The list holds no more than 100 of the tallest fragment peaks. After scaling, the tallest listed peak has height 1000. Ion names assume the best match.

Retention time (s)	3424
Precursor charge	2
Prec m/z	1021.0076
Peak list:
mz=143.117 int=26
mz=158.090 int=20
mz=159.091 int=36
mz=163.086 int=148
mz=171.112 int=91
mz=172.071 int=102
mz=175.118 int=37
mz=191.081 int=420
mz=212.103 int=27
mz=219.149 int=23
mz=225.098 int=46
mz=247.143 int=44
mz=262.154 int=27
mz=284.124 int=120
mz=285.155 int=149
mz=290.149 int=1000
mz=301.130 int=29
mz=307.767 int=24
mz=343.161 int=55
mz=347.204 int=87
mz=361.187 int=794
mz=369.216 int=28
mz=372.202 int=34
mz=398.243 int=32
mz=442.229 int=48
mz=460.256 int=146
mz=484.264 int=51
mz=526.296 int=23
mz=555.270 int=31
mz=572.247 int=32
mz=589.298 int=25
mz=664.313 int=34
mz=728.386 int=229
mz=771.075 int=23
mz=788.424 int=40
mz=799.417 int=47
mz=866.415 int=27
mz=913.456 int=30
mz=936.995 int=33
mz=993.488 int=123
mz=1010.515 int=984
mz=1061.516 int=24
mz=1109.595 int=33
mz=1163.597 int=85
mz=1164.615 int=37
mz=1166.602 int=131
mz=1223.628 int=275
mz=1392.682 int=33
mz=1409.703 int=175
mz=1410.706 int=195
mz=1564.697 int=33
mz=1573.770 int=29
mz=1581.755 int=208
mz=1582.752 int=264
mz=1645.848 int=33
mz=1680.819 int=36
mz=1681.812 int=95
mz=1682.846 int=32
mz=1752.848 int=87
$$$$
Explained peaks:
y1	175.118
y3	347.204
y4	484.264
y6	728.386
y7	799.417
y8	913.456
y9	1010.515
y10	1109.595
y11	1166.602
y12	1223.628
y13	1409.703
y15	1581.755
y16	1680.819
b1	191.081
b2	290.149
b3	361.187
b4	460.256
y1-NH3	158.090
y9-NH3	993.488
b14-H2O	1392.682
a1	163.086
a2	262.154
VA-CO internal	143.117
VA internal	171.112
PN internal	212.103
WGG internal	301.130
AVGD internal	343.161
Imm-W	159.091
y13 isotope	1410.706
y15 isotope	1582.752
Best candidate: [Carbamyl]-FVAVGDWGGVPNAPFHTAR, secure, 99%
Modifications: carbamylation on the N-terminus | Matched intensity: 81% | Protein's organism: Homo sapiens | Precursor neutral mass: 2040.001 Da

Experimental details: Sample species: Homo sapiens. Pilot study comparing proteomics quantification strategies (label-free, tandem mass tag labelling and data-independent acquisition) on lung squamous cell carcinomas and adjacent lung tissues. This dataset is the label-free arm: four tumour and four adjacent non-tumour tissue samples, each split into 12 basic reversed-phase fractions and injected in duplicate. Sample details: material: lung tissue; clinical group: adjacent non-tumor lung; method: label-free LC-MS/MS, Q Exactive, basic reversed-phase fractionation; fraction: bRPLC fraction 12. Enzyme: trypsin. The method of fragmentation was HCD.